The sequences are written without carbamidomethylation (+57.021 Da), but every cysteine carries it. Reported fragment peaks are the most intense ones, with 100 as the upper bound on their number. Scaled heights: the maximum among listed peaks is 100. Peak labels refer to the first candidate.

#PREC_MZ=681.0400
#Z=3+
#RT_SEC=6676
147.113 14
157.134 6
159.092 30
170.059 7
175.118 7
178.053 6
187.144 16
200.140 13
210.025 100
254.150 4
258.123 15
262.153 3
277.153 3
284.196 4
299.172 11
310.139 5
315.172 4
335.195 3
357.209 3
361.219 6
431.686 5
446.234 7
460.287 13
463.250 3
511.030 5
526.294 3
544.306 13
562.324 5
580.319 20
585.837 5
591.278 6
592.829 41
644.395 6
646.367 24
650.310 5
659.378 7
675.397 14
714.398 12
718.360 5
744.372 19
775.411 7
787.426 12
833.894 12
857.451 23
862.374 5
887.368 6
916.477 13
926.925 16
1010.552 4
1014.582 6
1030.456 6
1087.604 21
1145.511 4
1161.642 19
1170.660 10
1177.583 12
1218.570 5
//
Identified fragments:
592.829,y11++
159.092,y3-H2O++
857.451,b8
1087.604,y10
744.372,b7
675.397,y6
147.113,y1
544.306,y10++
562.324,y5
310.139,internal-PPD
315.172,b6++
463.250,y4
335.195,y3
526.294,b10++
Top hit: KLGCGLDLPPDSILVQSTK (prob. 99%)
Mods: only the fixed ones | Chemical formula: C89H153N23O29S | Precursor mass error: +2.8 ppm | Explained intensity: 30% | Bond coverage: 10 of 18 | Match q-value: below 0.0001 | Protein: DB domain-containing protein (CELE_F55H12.4, P90889) | Location: 152-170 | Species: Caenorhabditis elegans | Precursor neutral mass: 2040.098 Da | Residues the ladder does not order: K1-L6, D11-I13, S17-T18

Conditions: Sample organism: Caenorhabditis elegans. The sample: material: whole worms; extract: tryptic digest of worm lysate. Cleaved with trypsin. MS instrument: Q Exactive.